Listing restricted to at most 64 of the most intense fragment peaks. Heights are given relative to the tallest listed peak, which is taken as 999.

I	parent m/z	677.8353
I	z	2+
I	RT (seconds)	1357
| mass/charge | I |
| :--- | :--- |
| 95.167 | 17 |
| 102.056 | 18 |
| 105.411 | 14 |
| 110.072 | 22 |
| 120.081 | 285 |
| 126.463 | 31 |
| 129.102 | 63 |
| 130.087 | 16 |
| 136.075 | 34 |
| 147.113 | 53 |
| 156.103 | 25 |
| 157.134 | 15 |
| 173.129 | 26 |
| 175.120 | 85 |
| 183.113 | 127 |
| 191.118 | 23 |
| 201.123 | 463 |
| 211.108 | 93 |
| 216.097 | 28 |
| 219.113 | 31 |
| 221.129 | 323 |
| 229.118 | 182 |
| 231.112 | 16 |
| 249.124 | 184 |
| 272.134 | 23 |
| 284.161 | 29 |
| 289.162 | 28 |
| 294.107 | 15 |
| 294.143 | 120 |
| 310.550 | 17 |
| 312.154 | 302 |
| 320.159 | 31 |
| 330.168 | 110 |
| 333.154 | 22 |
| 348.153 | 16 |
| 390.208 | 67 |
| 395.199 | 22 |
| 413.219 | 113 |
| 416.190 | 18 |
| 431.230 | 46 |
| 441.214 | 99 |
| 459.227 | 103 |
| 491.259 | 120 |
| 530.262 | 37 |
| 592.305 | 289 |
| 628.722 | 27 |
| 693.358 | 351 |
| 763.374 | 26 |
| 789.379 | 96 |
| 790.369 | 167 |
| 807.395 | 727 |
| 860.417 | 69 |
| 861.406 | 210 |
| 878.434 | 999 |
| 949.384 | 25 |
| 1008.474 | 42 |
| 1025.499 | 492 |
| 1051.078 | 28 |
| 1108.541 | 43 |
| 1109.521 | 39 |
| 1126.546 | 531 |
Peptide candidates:
- EVTFANTTTTNR (99%)
Formula: C56H91N17O22; Share of listed intensity explained: 87%; Bond coverage: 10 of 11; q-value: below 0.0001; Protein match: SAC domain-containing protein (SMACR_03774, A0A8S8ZGV2); Order not fixed by the main ion series: E1-V2
Annotated peaks: 175.12 is y1, 289.16 is y2, 390.21 is y3, 491.26 is y4, 592.31 is y5, 693.36 is y6, 807.40 is y7, 878.43 is y8, 1025.50 is y9, 1126.55 is y10, 229.12 is b2, 330.17 is b3, 763.37 is b7, 272.13 is y2-NH3, 789.38 is y7-H2O, 790.37 is y7-NH3, 395.20 is y7-H2O++, 860.42 is y8-H2O, 861.41 is y8-NH3, 1008.47 is y9-NH3, 1108.54 is y10-H2O, 1109.52 is y10-NH3, 211.11 is b2-H2O, 312.15 is b3-H2O, 459.23 is b4-H2O, 530.26 is b5-H2O, 102.06 is a1, 201.12 is a2, 191.12 is internal FA-CO, 216.10 is internal NT, 219.11 is internal FA, 221.13 is internal TF-CO, 231.11 is internal TF-H2O, 249.12 is internal TF, 320.16 is internal TFA, 333.15 is internal FAN, 120.08 is immonium F

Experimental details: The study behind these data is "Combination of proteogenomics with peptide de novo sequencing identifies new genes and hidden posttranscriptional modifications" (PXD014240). Sampled organism(s): Sordaria macrospora. The sample: strain: R19027 (wild type); genotype: wild type; genome: PRJNA391581; material: mycelium; time: 7 days; medium: BMM liquid medium; method: trypsin digestion, pH 8. Protease: trypsin.